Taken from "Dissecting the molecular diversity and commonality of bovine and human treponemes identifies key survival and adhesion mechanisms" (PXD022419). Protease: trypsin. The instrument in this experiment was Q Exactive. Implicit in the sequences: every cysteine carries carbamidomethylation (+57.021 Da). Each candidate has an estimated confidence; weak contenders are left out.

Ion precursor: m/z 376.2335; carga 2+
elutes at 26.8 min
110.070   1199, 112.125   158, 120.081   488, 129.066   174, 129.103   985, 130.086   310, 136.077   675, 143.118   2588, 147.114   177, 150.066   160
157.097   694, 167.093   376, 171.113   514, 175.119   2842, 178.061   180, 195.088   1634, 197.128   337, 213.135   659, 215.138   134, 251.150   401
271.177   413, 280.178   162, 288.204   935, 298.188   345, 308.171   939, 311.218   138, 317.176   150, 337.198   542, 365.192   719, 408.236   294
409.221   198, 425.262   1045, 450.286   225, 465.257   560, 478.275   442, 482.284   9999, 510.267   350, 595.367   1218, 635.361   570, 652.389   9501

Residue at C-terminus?
R, that is, arginine.

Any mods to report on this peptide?
No, there is none to report.

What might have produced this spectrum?
VGIGHIR [confident]

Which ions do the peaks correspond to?
y4 (482.284), y6 (652.389), y1 (175.119), int(GI-CO) (143.118), int(GH) (195.088), y5 (595.367), immonium H (110.070), y3 (425.262), a2 (129.103), int(IGH) (308.171), y2 (288.204), int(GIGH) (365.192), b2 (157.097), y6-NH3 (635.361), y4-NH3 (465.257), int(GI) (171.113), y2-NH3 (271.177), int(HI) (251.150), int(GH-CO) (167.093), y5^2 (298.188), y3-NH3 (408.236)

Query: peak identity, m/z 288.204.
That's y2 at m/z 288.204, in other words the last 2 residues (IR), charge 1+.

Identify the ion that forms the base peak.
Ion y4 is the peak at m/z 482.284: the last 4 residues (GHIR), charge 1+.

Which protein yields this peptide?
aminomethyltransferase (gcvT, S5ZVJ4, Treponema pedis), residues 317 to 323.